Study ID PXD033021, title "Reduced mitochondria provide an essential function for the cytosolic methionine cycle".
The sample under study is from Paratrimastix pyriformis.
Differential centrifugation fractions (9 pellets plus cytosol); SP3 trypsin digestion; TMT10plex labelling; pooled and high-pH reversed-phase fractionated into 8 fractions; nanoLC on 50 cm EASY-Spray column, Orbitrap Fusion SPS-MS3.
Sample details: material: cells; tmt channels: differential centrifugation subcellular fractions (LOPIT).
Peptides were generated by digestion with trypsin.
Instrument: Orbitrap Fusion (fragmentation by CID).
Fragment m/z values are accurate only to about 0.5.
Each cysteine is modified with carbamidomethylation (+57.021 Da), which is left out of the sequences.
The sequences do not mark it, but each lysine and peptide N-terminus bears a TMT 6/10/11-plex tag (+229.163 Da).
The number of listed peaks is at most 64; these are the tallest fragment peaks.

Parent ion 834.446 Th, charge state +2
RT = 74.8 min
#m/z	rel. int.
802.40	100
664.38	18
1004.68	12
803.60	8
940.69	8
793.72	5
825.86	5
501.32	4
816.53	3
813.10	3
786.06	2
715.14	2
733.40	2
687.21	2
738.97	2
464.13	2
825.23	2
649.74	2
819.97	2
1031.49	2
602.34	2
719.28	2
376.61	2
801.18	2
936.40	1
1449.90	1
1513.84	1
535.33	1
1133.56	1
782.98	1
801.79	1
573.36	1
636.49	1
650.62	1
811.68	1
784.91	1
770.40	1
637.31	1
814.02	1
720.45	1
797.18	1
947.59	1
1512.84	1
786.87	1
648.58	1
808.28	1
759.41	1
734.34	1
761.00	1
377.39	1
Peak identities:
| m/z | ion |
|---|---|
| 664.38 | b_4 |
| 1004.68 | y_7 |
Top hit: FSAEPGNVM(+15.99)NK
Assignment confidence: confident, 99%
Molecular formula: C67[13C]8H120N16[15N]2O22S | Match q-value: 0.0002 | Order not fixed by the main ion series: F1-E4, P5-K11